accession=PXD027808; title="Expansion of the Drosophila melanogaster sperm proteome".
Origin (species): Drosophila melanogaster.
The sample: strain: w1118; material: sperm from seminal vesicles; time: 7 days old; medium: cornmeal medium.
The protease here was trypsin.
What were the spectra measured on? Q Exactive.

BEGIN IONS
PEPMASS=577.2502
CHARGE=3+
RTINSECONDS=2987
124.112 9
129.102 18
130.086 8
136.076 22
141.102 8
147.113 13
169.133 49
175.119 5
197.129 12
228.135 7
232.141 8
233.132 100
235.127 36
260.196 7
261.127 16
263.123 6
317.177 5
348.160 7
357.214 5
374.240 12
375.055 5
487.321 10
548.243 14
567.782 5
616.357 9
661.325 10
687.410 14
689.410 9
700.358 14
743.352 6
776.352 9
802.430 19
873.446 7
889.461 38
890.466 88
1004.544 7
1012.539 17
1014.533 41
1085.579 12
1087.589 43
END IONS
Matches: {"QITDEM[+15.9949]GYDLSNDGR": "90%"}
Modifications: oxidation on M6 | Mass error: +1.5 ppm | Matched intensity: 9% | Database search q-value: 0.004 | Order not shown by the fragments: Q1-Y8, S11-D13
Matched peaks: 136.076 Y immonium, 175.119 y1, 232.141 y2, 548.243 y5, 661.325 y6, 776.352 y7